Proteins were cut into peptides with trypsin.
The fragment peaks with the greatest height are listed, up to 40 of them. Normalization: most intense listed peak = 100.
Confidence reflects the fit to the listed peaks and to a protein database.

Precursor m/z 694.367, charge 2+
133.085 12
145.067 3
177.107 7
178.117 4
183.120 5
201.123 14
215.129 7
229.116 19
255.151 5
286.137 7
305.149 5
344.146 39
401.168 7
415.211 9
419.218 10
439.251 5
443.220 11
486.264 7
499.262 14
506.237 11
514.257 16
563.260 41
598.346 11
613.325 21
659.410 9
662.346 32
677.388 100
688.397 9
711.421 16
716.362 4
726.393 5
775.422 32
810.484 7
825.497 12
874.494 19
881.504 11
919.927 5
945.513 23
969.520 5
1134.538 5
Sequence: DLDVAVLVGSM(ox)PR
Posterior probability: 99%
Monoisotopic mass: 1386.7177 Da; Matched intensity: 63%; Backbone bonds with an ion: 9 of 12; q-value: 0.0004; Precursor neutral mass: 1386.719 Da; Order not shown by the fragments: D1-L2, M11-R13
Assigned peaks: 201.123 is a(2); 229.116 is b(2); 255.151 is y(2)-NH3; 286.137 is DVA internal; 344.146 is b(3); 419.218 is y(3); 443.220 is b(4); 486.264 is a(5); 499.262 is y(5)-CH4SO; 506.237 is y(4); 514.257 is b(5); 563.260 is y(5); 613.325 is b(6); 662.346 is y(6); 711.421 is y(7)-CH4SO; 726.393 is b(7); 775.422 is y(7); 810.484 is y(8)-CH4SO; 825.497 is b(8); 874.494 is y(8); 945.513 is y(9); 969.520 is b(10)